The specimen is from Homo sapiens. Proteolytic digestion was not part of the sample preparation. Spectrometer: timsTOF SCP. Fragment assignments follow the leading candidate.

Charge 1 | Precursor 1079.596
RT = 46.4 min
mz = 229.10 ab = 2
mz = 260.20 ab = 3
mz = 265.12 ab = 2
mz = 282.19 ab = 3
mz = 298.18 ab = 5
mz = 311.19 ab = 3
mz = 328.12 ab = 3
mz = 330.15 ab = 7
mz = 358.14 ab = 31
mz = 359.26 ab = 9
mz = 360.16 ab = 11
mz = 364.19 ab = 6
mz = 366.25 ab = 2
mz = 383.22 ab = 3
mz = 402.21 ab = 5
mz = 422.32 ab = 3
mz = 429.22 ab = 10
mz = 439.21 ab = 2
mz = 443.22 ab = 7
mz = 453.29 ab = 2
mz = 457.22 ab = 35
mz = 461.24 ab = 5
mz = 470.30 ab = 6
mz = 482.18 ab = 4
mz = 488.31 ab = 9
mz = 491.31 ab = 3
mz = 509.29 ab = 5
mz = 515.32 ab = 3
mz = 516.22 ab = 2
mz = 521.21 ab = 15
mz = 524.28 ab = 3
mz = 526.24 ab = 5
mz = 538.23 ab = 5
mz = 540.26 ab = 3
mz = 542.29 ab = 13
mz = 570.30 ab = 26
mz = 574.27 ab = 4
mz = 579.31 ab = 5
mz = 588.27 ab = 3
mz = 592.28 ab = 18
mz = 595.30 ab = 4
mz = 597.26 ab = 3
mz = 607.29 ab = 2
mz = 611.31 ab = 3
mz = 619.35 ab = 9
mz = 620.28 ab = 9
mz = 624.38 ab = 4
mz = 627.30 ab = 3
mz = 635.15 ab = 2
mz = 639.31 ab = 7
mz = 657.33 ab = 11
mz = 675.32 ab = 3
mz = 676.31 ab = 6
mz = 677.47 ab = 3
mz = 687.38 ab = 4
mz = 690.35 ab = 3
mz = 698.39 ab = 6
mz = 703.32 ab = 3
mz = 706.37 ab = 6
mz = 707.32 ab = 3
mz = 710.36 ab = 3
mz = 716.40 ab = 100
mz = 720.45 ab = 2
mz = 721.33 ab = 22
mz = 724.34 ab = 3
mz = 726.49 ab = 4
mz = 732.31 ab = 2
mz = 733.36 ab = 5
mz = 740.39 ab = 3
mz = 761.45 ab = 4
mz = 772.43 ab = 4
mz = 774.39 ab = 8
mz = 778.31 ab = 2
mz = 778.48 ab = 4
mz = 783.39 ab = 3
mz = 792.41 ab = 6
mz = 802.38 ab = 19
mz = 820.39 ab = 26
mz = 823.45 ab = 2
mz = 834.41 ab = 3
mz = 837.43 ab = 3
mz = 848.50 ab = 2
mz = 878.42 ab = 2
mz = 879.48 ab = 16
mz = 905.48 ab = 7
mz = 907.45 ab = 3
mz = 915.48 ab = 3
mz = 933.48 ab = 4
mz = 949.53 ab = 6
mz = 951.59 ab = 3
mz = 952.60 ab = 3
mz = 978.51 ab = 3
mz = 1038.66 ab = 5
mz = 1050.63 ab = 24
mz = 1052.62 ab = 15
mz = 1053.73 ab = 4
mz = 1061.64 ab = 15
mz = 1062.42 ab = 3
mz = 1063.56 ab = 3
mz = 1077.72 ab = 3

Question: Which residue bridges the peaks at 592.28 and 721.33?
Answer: The observed gap, 129.05, agrees with the residue mass of glutamate (E), 129.04.

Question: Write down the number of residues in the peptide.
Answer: Residue count: 9.

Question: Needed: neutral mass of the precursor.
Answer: Multiplying (m/z − 1.00728) by 1 gives a neutral mass of 1078.589 Da.

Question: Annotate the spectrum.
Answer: 260.20 (y2), 358.14 (int. PME), 359.26 (y3), 360.16 (int. MEV), 364.19 (b3), 443.22 (b4-H2O), 457.22 (int. PMEV), 461.24 (b4), 470.30 (y4-H2O), 488.31 (y4), 521.21 (int. YPME), 570.30 (int. PMEVL), 574.27 (b5-H2O), 592.28 (b5), 619.35 (y5), 698.39 (y6-H2O), 703.32 (b6-H2O), 716.40 (y6), 721.33 (b6), 802.38 (b7-H2O), 820.39 (b7), 879.48 (y7), 905.48 (a8), 915.48 (b8-H2O), 933.48 (b8)

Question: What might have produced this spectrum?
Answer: SIYPMEVLK (99%)